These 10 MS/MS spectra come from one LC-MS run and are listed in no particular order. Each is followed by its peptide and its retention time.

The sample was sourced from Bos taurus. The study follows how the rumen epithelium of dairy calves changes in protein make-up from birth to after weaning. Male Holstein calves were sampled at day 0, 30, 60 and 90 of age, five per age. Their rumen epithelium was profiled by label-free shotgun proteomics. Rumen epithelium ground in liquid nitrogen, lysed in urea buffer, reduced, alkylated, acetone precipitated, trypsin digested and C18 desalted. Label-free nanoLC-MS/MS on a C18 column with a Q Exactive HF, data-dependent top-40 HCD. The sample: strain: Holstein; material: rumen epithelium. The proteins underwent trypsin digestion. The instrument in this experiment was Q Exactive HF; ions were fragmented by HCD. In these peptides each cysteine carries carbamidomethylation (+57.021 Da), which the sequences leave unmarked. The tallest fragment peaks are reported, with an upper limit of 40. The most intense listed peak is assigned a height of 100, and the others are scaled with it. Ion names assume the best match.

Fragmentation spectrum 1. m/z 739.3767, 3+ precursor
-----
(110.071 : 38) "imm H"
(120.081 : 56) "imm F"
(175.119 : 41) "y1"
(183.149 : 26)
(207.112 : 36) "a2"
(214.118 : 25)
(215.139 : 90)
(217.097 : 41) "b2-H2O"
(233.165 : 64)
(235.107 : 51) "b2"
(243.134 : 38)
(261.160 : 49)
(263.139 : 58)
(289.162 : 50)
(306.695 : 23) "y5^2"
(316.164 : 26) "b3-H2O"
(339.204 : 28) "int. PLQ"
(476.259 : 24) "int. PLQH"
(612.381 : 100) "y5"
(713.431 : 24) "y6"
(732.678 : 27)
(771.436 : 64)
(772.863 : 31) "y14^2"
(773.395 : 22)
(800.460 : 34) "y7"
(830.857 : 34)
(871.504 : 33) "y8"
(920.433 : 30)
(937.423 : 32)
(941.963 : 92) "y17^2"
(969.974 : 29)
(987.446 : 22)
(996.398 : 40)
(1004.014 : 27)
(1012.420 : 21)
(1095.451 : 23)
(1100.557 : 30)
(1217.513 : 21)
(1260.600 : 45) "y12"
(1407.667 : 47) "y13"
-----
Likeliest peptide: FSVPLQHFCGGDASTPIQVR - strong
tR = 44.2 min

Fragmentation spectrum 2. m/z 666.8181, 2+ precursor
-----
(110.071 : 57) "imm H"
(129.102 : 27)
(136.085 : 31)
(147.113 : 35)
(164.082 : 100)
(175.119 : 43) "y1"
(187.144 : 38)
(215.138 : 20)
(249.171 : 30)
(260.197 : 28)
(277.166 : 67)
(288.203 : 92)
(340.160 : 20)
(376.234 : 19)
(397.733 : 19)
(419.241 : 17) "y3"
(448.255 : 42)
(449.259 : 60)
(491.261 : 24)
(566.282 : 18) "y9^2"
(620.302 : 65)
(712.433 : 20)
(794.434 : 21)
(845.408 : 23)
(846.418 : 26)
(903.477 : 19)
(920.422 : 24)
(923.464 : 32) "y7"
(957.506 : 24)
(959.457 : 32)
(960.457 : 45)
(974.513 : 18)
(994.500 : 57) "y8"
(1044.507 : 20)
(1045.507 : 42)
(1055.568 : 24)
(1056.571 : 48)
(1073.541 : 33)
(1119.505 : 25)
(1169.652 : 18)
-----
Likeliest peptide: NSHAEFLDIMR - very strong
tR = 38.4 min

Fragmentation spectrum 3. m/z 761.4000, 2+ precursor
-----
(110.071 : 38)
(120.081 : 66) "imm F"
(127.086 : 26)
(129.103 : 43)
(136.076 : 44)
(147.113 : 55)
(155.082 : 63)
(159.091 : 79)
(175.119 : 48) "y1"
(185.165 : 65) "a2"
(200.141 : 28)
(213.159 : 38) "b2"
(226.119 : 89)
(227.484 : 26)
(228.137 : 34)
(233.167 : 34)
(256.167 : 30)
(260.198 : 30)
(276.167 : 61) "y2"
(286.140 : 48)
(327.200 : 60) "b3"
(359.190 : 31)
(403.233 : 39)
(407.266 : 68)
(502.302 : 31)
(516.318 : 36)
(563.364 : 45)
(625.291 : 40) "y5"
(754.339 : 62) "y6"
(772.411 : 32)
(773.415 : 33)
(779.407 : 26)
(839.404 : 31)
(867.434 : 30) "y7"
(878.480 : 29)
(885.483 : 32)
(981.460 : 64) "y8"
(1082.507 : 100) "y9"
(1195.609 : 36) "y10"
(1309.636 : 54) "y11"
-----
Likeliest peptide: VLNLTNLEFSDTR - very strong
tR = 48.9 min

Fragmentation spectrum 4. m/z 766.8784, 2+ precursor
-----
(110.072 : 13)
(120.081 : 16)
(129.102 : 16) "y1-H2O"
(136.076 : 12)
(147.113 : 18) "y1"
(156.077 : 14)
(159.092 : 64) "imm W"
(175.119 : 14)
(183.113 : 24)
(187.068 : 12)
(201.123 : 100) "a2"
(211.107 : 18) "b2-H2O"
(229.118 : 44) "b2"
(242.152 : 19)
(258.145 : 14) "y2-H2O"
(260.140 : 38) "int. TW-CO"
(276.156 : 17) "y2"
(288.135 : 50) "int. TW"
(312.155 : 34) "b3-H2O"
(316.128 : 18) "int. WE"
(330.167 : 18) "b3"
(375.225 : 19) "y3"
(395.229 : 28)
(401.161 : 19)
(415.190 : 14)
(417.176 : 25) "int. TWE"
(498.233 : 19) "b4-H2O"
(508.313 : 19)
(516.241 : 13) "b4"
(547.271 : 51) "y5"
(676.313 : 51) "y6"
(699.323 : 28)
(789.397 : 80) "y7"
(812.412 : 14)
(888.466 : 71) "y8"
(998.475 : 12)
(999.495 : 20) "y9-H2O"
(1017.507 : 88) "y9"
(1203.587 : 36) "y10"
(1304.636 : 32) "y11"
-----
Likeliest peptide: EVTWEVLEGDVEK - very strong
tR = 49.4 min

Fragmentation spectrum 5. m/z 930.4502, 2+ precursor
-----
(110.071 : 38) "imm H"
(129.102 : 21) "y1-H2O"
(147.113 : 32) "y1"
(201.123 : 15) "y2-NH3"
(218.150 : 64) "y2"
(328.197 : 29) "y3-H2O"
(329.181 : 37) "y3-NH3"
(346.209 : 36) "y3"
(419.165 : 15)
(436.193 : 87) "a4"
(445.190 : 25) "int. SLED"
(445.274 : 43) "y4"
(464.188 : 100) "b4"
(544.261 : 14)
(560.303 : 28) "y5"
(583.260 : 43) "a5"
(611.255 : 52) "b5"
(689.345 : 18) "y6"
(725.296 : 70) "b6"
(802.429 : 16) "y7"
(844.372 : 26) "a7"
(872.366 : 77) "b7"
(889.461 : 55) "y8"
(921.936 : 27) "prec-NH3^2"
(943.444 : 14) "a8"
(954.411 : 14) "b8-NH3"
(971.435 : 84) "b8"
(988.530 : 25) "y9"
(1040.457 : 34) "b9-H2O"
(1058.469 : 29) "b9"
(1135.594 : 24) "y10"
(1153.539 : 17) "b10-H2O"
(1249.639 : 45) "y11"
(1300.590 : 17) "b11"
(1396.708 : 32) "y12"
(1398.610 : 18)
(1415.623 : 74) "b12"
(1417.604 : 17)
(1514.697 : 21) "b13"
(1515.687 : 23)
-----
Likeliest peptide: (-17.03)-QTNHFNFVSLEDVQAK - very strong
tR = 48.7 min

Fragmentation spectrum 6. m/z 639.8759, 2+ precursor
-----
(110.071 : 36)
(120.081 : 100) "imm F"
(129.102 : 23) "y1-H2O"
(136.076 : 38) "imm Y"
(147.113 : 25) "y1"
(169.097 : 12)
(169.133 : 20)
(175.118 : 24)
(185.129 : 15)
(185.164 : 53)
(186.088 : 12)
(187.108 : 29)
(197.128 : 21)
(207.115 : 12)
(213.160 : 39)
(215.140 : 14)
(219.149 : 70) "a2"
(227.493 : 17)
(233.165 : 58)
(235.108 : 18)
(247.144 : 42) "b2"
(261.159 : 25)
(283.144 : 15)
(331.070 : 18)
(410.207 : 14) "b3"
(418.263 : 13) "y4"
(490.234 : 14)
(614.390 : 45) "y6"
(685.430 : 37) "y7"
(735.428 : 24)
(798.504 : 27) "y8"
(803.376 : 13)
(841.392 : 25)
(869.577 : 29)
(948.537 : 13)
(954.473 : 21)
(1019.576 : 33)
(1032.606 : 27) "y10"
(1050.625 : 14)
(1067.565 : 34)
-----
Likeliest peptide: VFYALAPVATVK - very strong
tR = 44.8 min

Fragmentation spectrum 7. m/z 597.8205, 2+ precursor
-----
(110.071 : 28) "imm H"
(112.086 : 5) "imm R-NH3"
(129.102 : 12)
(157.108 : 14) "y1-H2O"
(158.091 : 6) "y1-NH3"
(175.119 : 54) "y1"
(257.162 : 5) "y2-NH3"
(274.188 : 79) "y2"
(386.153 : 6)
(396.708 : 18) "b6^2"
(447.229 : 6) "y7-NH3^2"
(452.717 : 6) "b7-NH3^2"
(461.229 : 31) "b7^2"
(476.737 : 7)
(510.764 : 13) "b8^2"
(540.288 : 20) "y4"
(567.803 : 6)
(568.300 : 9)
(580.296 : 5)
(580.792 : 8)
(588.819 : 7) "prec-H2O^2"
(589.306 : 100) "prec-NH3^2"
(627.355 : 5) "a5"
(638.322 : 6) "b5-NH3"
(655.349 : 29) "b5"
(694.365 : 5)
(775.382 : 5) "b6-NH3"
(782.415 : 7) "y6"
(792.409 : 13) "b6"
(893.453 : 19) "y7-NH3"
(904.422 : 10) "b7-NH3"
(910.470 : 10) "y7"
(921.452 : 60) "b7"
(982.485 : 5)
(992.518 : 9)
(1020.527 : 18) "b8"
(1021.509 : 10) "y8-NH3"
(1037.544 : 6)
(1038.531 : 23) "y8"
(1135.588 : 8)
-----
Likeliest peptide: RQQLEHEVR - very strong
tR = 7.7 min

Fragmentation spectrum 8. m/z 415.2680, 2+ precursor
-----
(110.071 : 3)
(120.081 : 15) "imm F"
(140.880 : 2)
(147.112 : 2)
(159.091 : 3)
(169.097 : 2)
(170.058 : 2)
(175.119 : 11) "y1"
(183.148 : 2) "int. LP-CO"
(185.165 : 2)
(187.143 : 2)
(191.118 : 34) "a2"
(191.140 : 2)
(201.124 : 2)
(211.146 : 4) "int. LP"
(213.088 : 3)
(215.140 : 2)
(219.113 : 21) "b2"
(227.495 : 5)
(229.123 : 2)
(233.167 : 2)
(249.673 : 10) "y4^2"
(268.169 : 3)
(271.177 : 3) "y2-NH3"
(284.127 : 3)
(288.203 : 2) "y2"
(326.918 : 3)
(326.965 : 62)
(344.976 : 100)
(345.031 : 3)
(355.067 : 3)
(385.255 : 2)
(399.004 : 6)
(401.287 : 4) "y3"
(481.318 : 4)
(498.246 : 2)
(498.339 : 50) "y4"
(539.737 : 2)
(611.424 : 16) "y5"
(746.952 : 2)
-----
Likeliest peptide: AFLPLIR - very strong
tR = 47.7 min

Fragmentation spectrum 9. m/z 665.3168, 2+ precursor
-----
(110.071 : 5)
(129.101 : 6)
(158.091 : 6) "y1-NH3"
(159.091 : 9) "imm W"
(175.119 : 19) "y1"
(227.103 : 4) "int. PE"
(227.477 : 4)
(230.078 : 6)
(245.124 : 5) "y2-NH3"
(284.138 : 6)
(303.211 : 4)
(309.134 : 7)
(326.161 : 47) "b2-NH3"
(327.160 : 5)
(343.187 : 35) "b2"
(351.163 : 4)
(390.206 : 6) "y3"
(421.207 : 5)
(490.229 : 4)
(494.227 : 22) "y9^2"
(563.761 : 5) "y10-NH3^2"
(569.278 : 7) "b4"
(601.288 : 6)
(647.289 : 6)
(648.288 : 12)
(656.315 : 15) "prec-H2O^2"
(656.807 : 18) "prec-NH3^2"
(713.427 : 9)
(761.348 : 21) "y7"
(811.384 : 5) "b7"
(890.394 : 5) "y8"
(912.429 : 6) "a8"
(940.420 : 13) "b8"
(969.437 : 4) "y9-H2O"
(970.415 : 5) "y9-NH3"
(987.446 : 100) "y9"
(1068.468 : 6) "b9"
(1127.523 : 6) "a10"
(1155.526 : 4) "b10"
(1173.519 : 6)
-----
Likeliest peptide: WRPEGGQEQSR - very strong
tR = 9.9 min

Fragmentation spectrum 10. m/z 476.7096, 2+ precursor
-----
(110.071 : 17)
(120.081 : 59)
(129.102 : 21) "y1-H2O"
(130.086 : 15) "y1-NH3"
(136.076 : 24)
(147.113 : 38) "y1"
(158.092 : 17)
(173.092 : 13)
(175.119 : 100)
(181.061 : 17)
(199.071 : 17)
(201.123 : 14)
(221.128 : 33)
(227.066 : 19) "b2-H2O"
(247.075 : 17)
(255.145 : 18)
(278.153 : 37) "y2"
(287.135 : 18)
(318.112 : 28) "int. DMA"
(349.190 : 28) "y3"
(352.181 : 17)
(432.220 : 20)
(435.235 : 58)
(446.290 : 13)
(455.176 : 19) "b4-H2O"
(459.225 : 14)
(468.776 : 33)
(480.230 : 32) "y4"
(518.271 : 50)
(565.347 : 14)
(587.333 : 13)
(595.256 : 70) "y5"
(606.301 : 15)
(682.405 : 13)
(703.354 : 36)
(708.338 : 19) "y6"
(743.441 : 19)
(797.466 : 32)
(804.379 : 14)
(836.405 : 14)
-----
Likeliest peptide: EDIDMAMK - very strong
tR = 22.1 min